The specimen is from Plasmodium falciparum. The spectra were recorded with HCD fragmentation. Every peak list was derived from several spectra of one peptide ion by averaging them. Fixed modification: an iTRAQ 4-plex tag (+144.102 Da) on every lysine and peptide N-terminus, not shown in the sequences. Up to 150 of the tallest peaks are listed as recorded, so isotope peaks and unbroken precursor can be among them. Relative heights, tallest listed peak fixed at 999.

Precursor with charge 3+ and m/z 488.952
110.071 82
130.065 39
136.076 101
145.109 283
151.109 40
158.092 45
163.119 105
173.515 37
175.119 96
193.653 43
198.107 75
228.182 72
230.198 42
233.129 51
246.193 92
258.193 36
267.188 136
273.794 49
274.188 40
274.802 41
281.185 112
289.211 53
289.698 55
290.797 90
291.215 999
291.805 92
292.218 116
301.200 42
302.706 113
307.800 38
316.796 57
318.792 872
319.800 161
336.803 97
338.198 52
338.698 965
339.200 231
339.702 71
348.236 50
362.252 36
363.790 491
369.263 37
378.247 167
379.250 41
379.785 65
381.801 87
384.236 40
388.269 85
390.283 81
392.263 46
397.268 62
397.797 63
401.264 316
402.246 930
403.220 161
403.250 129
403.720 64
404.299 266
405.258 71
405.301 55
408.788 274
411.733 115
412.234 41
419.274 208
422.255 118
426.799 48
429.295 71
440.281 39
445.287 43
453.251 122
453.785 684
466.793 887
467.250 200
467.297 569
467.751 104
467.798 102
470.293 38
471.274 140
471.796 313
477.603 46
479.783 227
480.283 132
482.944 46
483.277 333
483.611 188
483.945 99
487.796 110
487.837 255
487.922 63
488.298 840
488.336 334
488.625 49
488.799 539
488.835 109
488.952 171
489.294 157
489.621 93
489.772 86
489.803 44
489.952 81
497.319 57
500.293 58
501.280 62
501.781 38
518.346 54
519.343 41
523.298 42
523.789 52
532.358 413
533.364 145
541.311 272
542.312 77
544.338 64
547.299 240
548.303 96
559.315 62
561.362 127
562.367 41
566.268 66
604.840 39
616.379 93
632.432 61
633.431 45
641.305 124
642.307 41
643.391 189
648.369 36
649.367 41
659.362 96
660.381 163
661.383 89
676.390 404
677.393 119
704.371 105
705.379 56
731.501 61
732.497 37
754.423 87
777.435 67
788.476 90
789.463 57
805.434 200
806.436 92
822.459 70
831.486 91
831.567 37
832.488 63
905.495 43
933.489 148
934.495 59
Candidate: RLFDEQLQK - very strong
Mods: only the fixed ones
Share of listed intensity explained: 39%
Protein: DNA-(apurinic or apyrimidinic site) endonuclease (APE1, O97240)
Taxon: Plasmodium falciparum
Residues the ladder does not order: L2-F3
Peaks accounted for:
mz,ion
145.11,intact tag
151.11,b1++
274.19,y1-NH3
281.19,b3++
291.22,y1
292.22,y1 M+1
338.70,b4++
339.20,b4++ M+1
339.70,b4++ M+2
397.27,b2-NH3
401.26,y2-H2O
402.25,y2-NH3
403.22,b5++
403.25,y2-NH3 M+1
403.72,b5++ M+1
419.27,y2
467.25,b6++
467.75,b6++ M+1
482.94,prec-H2O+++
483.28,prec-NH3+++
483.61,prec-NH3+++ M+1
483.95,prec-NH3+++ M+2
488.95,prec+++
489.29,prec+++ M+1
489.62,prec+++ M+2
489.95,prec+++ M+3
523.79,b7++
532.36,y3
533.36,y3 M+1
544.34,b3-NH3
561.36,b3
562.37,b3 M+1
643.39,y4-NH3
659.36,b4-NH3
676.39,b4
677.39,b4 M+1
777.44,a5
789.46,y5
805.43,b5
806.44,b5 M+1
905.50,a6
933.49,b6
934.50,b6 M+1